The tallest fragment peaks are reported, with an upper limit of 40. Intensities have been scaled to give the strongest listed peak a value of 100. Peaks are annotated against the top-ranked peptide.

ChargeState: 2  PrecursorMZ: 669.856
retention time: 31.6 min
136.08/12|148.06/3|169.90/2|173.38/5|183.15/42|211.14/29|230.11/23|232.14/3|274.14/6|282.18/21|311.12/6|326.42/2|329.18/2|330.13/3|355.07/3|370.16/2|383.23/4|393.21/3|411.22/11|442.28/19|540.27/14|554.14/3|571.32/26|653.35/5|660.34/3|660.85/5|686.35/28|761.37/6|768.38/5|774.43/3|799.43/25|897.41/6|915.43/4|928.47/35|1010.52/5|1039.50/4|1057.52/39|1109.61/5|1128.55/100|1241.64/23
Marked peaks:
y10	1128.55
a2	183.15
y9	1057.52
y8	928.47
b2	211.14
y6	686.35
y5	571.32
y7	799.43
y11	1241.64
b3	282.18
y4	442.28
b5	540.27
b4	411.22
b6	653.35
b7	768.38
parent-H2O^2	660.85
a4	383.23
y9-H2O	1039.50
y2	232.14
int AEE	330.13
b4-H2O	393.21
Candidate: PLAEEIDEPLGR - very likely, 90%
Mods: none | Monoisotopic mass: 1337.6827 Da | Cleavages seen: 9 of 11 | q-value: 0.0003 | Measured neutral mass: 1337.697 Da | Order not fixed by the main ion series: P9-L10, G11-R12

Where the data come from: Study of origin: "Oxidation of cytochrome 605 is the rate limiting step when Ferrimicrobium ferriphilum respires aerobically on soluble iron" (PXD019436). Source species: Ferrimicrobium acidiphilum DSM 19497. Sample conditions: strain: DSM 19497; material: cells. The proteins underwent trypsin digestion. Fragmentation by HCD; spectra measured on Orbitrap Fusion.